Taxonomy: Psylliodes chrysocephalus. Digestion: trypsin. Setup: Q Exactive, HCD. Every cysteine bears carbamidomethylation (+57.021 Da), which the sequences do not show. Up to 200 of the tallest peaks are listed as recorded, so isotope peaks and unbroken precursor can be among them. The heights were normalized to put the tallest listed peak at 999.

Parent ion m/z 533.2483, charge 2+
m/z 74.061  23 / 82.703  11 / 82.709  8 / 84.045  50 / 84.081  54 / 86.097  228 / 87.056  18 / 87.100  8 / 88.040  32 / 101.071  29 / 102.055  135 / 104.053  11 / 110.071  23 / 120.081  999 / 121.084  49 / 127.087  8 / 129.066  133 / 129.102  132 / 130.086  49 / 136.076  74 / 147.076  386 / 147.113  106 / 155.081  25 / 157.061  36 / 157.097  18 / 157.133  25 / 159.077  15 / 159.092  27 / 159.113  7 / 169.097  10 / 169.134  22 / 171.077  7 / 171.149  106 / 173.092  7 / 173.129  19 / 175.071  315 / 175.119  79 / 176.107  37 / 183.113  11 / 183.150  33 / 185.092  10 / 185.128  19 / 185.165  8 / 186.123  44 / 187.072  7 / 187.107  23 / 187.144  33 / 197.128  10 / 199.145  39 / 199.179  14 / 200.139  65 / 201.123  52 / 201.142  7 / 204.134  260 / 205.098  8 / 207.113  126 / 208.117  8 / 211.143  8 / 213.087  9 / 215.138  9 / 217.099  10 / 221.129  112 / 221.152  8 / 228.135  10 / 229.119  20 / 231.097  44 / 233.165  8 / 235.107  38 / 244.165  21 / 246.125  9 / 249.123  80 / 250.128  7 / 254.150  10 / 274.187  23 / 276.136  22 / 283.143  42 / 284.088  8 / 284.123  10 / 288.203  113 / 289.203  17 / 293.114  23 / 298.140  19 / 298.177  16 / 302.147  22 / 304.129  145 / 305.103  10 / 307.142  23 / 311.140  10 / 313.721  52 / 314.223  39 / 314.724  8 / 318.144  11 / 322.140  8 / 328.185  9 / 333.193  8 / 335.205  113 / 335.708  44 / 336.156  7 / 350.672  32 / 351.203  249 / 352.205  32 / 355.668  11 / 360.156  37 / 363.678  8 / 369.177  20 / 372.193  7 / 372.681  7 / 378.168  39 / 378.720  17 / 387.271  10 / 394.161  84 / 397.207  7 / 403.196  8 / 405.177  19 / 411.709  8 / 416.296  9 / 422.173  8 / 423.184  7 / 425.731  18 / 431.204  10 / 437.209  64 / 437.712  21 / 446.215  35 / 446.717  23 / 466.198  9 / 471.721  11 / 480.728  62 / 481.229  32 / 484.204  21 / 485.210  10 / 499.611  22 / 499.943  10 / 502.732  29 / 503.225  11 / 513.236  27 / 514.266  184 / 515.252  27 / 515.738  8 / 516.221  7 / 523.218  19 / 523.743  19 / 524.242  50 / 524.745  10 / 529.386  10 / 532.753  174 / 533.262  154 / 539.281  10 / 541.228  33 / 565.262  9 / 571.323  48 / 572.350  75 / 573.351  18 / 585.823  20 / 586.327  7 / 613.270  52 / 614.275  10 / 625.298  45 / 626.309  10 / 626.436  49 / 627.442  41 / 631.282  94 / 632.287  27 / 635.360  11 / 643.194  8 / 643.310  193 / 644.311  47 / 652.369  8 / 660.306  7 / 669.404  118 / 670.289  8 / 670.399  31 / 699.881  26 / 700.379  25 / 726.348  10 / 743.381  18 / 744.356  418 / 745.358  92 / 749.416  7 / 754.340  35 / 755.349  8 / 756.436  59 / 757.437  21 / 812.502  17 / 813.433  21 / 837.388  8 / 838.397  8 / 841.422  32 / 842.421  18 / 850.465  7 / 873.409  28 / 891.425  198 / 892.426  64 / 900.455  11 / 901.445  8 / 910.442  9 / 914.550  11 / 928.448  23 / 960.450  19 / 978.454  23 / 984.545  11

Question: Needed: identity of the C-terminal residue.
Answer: K = lysine.

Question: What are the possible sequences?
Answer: SSFTEYFGK
Match probability: 99%

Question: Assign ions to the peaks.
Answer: imm T = 74.061, imm E-H2O = 84.045, imm K-NH3 = 84.081, imm E = 102.055, imm F = 120.081, imm F iso1 = 121.084, y1-H2O = 129.102, y1-NH3 = 130.086, imm Y = 136.076, a2 = 147.076, y1 = 147.113, b2-H2O = 157.061, b2 = 175.071, y2-H2O = 186.123, y2-NH3 = 187.107, y2 = 204.134, int FG = 205.098, int SF-CO = 207.113, int SF-CO iso1 = 208.117, int TE-H2O = 213.087, int SF-H2O = 217.099, int TE = 231.097, int SF = 235.107, y4-NH3++ = 249.123, int YF-CO = 283.143, int EY = 293.114, b3-H2O = 304.129, int YF = 311.140, int SFT-H2O = 318.144, b3 = 322.140, y3-H2O = 333.193, int SFT = 336.156, y3 = 351.203, y3 iso1 = 352.205, int FTE-H2O = 360.156, y6-H2O++ = 363.678, y6++ = 372.681, int FTE = 378.168, int TEY = 394.161, b4-H2O = 405.177, b4 = 423.184, y7-H2O++ = 437.209, y7-H2O++ iso1 = 437.712, y7++ = 446.215, y7++ iso1 = 446.717, y8-H2O++ = 480.728, y8-H2O++ iso1 = 481.229, y4 = 514.266, p-H2O++ = 524.242, p-H2O++ iso1 = 524.745, int FTEY = 541.228, y5-H2O = 625.298, y5 = 643.310, y5 iso1 = 644.311, y6-H2O = 726.348, y6 = 744.356, y6 iso1 = 745.358, y7-H2O = 873.409, y7 = 891.425, y7 iso1 = 892.426, y8-H2O = 960.450, y8 = 978.454

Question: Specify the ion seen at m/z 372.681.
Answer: m/z 372.681 corresponds to y6++, i.e. the last 6 residues (TEYFGK), charge 2+.

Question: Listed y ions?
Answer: y1, y2, y3, y4, y5, y6, y7 and y8.

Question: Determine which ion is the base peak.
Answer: The m/z 120.081 peak is imm F, meaning the immonium ion of phenylalanine.